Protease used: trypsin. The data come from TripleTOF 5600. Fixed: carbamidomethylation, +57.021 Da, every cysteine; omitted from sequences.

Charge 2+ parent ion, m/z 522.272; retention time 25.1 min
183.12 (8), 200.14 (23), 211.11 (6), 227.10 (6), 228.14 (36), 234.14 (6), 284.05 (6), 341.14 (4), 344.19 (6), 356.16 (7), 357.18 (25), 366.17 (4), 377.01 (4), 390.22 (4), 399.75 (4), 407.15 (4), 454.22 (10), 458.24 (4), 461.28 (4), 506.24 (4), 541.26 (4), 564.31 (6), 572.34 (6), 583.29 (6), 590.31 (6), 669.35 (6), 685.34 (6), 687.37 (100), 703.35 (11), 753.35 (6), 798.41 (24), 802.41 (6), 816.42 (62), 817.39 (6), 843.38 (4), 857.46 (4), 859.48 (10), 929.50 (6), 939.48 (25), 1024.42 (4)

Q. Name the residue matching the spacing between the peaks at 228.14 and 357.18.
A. The step is 129.04; glutamate (E) has residue mass 129.04 and matches it.

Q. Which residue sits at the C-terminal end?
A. Lysine (K)

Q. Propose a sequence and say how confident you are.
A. NLEPENLSK (confidence 0.99)

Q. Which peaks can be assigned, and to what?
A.
m/z 200.14: a2
m/z 228.14: b2
m/z 234.14: y2
m/z 341.14: internal PEN
m/z 344.19: y6++
m/z 357.18: b3
m/z 454.22: b4
m/z 461.28: y4
m/z 541.26: internal PENLS
m/z 590.31: y5
m/z 669.35: y6-H2O
m/z 687.37: y6
m/z 798.41: y7-H2O
m/z 816.42: y7
m/z 929.50: y8